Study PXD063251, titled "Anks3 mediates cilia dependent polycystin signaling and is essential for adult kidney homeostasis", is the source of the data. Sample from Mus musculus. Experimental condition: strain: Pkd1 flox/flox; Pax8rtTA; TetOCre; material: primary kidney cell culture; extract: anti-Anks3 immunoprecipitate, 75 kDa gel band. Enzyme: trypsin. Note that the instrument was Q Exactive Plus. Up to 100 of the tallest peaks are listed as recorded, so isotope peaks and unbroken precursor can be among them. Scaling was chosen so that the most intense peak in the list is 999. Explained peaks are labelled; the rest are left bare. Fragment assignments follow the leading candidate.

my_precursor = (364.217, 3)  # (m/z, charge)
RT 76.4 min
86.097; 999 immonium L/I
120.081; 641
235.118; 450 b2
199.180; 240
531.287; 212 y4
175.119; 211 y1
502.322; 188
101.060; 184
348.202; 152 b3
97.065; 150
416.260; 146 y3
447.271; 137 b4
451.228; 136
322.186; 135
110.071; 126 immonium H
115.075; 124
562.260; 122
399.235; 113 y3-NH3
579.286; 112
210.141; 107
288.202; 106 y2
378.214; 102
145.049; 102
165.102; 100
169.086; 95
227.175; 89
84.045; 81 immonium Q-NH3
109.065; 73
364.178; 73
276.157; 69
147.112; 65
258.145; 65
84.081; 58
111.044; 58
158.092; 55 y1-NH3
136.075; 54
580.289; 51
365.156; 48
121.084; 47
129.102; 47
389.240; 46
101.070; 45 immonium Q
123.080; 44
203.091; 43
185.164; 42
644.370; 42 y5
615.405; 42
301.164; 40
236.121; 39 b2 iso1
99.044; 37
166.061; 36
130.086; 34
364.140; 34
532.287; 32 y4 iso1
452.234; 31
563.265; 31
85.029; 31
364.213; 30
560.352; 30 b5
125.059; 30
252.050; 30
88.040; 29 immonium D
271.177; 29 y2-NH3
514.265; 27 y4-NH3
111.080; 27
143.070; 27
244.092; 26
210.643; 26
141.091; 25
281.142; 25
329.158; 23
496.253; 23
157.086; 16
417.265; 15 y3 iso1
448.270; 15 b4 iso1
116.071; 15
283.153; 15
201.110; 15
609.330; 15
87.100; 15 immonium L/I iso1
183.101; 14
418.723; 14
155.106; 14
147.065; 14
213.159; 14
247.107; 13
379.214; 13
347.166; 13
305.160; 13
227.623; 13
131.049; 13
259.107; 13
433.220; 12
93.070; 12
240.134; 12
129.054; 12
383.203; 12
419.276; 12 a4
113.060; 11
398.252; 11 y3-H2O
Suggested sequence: PHLVLDQLR [firm]
Chemical formula: C49H83N15O13; Bond coverage: 7 of 8; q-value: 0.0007; Precursor neutral mass: 1089.629 Da; Peptide ends: one end was not made by the enzyme